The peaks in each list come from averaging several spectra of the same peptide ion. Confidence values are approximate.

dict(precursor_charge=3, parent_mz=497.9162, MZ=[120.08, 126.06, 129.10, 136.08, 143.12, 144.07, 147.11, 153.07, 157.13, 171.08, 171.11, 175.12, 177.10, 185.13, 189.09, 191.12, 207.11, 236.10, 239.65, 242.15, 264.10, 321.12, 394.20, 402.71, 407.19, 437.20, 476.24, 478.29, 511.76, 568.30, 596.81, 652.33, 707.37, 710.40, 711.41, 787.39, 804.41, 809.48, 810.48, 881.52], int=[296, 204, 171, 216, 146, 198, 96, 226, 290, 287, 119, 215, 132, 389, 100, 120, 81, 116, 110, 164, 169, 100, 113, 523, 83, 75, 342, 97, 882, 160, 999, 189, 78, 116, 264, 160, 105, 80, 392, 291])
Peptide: [+42.0106]-EQGIAFPNDFRR
Confidence in the match: 99%
Matched intensity: 62%
Protein: Lysine--tRNA ligase (lysS, P0A8N3)
Protein's organism: Escherichia coli
Residues the ladder does not order: E1-Q2, P7-D9, F10-R11
Labelled peaks: 175.12 (y1) | 478.29 (y3) | 239.65 (y3^2) | 804.41 (y6) | 402.71 (y6^2) | 476.24 (y7^2) | 511.76 (y8^2) | 568.30 (y9^2) | 596.81 (y10^2) | 787.39 (y6-NH3) | 394.20 (y6-NH3^2) | 652.33 (y11-NH3^2) | 144.07 (a1) | 143.12 (int GI-CO) | 157.13 (int IA-CO) | 171.11 (int GI) | 185.13 (int IA) | 242.15 (int GIA) | 120.08 (imm. F)

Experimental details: Sample organism: Escherichia coli. Ions fragmented via HCD.